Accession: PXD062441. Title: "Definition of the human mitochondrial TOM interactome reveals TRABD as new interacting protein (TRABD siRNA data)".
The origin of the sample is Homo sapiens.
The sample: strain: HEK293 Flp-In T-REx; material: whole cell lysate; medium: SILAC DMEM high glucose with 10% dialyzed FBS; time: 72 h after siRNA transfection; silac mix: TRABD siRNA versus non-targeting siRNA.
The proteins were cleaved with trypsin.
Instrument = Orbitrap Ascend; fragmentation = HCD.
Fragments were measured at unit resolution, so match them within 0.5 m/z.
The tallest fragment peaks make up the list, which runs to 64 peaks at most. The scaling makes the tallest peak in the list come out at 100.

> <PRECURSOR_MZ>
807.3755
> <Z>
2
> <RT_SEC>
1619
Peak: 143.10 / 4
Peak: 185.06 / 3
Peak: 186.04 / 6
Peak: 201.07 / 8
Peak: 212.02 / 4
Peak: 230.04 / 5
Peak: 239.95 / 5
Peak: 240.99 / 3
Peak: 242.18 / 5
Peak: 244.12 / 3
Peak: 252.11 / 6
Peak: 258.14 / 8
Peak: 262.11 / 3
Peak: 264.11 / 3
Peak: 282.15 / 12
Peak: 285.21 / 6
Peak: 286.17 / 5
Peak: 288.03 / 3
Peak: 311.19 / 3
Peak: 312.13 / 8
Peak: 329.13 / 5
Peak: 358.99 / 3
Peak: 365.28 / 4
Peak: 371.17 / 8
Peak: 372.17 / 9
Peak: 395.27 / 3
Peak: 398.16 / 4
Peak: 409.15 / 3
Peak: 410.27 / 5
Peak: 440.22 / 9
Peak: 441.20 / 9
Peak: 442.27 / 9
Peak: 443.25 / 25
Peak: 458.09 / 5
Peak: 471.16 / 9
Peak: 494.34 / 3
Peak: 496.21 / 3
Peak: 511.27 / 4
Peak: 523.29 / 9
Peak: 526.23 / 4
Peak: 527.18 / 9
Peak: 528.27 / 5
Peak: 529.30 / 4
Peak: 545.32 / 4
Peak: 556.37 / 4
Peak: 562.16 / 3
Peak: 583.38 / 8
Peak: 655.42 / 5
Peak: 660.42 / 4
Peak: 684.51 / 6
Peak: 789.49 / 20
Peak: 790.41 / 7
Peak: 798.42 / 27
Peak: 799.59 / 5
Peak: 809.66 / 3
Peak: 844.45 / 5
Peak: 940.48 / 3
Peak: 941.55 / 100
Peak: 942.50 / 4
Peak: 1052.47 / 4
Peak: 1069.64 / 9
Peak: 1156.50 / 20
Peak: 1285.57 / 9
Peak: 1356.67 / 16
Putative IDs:
- QEAESQPC[Carbamidomethyl]TSTLPR[Label:13C(6)15N(4)] - 0.99
PTMs: carbamidomethylation on C8 and a heavy SILAC label on R14; Elemental formula: C58[13C]6H106N16[15N]4O26S; Calculated mass: 1612.7391 Da; Share of listed intensity explained: 58%; Bonds covered: 12 of 13; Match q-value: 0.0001; Source protein: Protein lin-28 homolog B (LIN28B, Q6ZN17); Residues: 180-193; Species: Homo sapiens; Precursor neutral mass: 1612.736 Da; Residues the ladder does not order: Q1-E2
Ion assignments:
y8: 941.55
prec-H2O^2: 798.42
y10: 1156.50
y12: 1356.67
y2: 282.15
y11: 1285.57
y8^2: 471.16
y9: 1069.64
b5-H2O: 527.18
b4-H2O: 440.22
b2: 258.14
y5: 583.38
b3-NH3: 312.13
y6: 684.51
b3: 329.13
y7: 844.45
b4: 458.09
b6-H2O: 655.42
a2: 230.04
b5: 545.32
y8 13C: 942.50
y9-NH3: 1052.47
y4: 496.21
y3: 395.27
b3-H2O: 311.19
y2-H2O: 264.11
y1: 185.06